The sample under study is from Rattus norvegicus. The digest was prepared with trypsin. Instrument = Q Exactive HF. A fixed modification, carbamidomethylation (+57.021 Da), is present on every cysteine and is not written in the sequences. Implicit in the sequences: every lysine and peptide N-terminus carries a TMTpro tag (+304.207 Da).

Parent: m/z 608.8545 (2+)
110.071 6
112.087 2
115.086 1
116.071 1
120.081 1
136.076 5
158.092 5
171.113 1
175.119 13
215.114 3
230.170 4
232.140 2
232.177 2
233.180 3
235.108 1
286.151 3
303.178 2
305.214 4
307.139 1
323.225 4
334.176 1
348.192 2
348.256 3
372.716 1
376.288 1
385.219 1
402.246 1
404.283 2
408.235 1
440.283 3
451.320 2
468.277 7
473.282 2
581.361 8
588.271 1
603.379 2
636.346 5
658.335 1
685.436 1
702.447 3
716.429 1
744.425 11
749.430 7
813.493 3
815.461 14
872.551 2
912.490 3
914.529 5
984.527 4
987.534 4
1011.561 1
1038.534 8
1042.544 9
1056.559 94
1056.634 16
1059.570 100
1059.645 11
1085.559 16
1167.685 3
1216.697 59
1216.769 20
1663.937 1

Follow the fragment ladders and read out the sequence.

Precursor: m/z 608.8545; charge: 2+; neutral mass: 1215.694 Da.

y series, reading in from the C-terminus, initial value water plus a proton (19.018):
y1 175.119: +156.101 = R
y2 232.140: +57.021 = G
y3 303.178: +71.038 = A
y4 402.246: +99.068 = V
y5 473.282: +71.036 = A
y6 636.346: +163.064 = Y
y7 749.430: +113.084 = L/I
MH+ minus the last y ion: 467.27 = Y with the terminal +304.21

b ladder as read from the N-terminus, with a proton (1.007) as the base:
b1 468.277: +467.270 = Y with the terminal +304.21
b2 581.361: +113.084 = L/I
b3 744.425: +163.064 = Y
b4 815.461: +71.036 = A
b5 914.529: +99.068 = V
How far from the last b ion to MH+ minus water? 284.16 = a mass that would fit Q + R

YIYAVAGR matches; calculated mass 1215.694 Da. Telling L from I takes more than these masses.

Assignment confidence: 0.99
Fragment assignments:
ion	m/z
immonium R-NH3	112.087
immonium Y	136.076
y1-NH3	158.092
y1	175.119
y2-NH3	215.114
y2	232.140
y3-NH3	286.151
y3	303.178
whole tag	305.214
y4-NH3	385.219
y4	402.246
a1	440.283
b1	468.277
y5	473.282
b2	581.361
y6	636.346
a3	716.429
b3	744.425
y7	749.430
b4	815.461
b5	914.529
precursor	1216.697